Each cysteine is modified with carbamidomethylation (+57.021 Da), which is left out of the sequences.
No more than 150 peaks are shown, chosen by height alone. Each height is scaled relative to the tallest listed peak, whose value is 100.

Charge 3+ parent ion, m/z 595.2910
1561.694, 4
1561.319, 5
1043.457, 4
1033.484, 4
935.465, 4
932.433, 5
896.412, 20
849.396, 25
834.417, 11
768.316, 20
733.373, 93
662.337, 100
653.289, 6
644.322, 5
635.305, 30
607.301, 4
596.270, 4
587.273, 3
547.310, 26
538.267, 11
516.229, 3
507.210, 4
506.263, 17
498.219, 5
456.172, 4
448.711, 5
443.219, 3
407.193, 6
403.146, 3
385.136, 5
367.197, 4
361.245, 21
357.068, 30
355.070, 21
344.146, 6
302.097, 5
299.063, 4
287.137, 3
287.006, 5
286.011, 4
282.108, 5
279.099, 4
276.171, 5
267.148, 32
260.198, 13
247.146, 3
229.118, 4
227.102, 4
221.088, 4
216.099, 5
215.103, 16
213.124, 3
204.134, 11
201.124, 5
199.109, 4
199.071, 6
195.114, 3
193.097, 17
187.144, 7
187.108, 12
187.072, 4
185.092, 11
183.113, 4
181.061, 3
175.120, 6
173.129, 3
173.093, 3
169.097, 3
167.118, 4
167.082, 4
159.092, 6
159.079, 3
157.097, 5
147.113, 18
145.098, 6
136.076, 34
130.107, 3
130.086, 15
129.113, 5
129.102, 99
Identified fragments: y1-H2O (129.102); y1-NH3 (130.086); y1-H2O M+1 (130.107); immonium Y (136.076); int TA-CO (145.098); y1 (147.113); int AN(deam)-CO (159.079); int TA (173.093); int AN(deam) (187.072); int DV-CO (187.108); int VE-CO (201.124); int DV (215.103); int VE (229.118); y2 (260.198); int YD (279.099); int N(deam)GE (302.097); int DVE (344.146); y3 (361.245); int N(deam)GET (403.146); b3 (407.193); b4 (506.263); int YDVE (507.210); y5 (547.310); b5 (635.305); y6-H2O (644.322); y6 (662.337); y7 (733.373); y8 (834.417); b7 (849.396); b8-H2O (932.433); y9 (935.465); b9-H2O (1033.484)
Candidate: KYDVEVDTTAN(deam)GETLK (0.99)
Molecular formula: C76H122N18O31
Calculated monoisotopic mass: 1782.8523 Da
Mass error: -0.7 ppm
Cleavages seen: 11 of 15
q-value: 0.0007
Observed mass: 1782.851 Da

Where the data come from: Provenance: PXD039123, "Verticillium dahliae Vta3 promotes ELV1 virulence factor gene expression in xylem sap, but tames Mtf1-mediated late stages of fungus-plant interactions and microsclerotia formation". Sample source (organism): Verticillium dahliae JR2. Recorded for this sample: strain: JR2; material: mycelium; medium: potato dextrose medium; time: 5 days growth; extract: GFP-Trap pull-down eluate. Cleavage enzyme: trypsin. Data acquired on Q Exactive HF. Processing: isotope clusters collapsed and converted to charge 1; other peaks left as measured.